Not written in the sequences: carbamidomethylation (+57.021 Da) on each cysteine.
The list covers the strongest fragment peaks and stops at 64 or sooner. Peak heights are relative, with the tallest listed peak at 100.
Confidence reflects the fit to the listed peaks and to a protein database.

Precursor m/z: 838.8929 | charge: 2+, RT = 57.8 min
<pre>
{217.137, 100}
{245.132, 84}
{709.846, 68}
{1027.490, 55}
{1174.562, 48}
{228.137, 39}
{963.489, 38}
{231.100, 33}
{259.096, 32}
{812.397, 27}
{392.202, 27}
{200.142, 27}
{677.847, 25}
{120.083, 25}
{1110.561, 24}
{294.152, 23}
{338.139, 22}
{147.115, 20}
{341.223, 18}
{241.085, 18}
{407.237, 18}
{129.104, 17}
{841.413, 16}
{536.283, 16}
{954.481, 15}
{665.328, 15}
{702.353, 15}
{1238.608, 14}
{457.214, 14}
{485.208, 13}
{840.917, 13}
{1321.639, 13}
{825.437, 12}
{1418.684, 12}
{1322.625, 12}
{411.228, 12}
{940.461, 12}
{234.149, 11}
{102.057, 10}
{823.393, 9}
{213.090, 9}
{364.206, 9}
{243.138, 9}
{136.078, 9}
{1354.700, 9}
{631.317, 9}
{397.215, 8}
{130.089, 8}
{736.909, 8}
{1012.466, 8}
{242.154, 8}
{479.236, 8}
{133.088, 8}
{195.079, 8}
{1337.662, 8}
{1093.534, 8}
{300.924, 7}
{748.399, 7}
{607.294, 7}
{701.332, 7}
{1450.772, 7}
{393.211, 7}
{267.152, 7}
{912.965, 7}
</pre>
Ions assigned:
147.115,y1
294.152,y2
407.237,y3
536.283,y4
665.328,y5
812.397,y6
940.461,y7
1027.490,y8
1174.562,y9
1321.639,y10
1418.684,y11
709.846,y11++
259.096,b2
129.104,y1-H2O
130.089,y1-NH3
748.399,y6-CH4SO
963.489,y8-CH4SO
1110.561,y9-CH4SO
677.847,y11-CH4SO++
701.332,y11-NH3++
241.085,b2-H2O
338.139,b3-H2O
485.208,b4-H2O
102.057,a1
231.100,a2
217.137,int PF-CO
243.138,int EL
245.132,int PF
392.202,int PFF
479.236,int PFFS
607.294,int PFFSQ
120.083,Imm-F
Likeliest peptide: EEPFFSQFEELM[Oxidation]K
Confidence in the match: 99%
Alternative assignments: none in contention
Theoretical neutral mass: 1675.7440 Da
Matched intensity: 70%
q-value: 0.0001

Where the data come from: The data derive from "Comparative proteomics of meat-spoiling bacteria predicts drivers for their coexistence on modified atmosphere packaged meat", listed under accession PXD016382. Conditions of this sample: material: bacterial cells; medium: meat simulation medium; time: exponential growth phase. Proteolytic enzyme: trypsin. Which instrument and fragmentation? Q Exactive HF-X and HCD.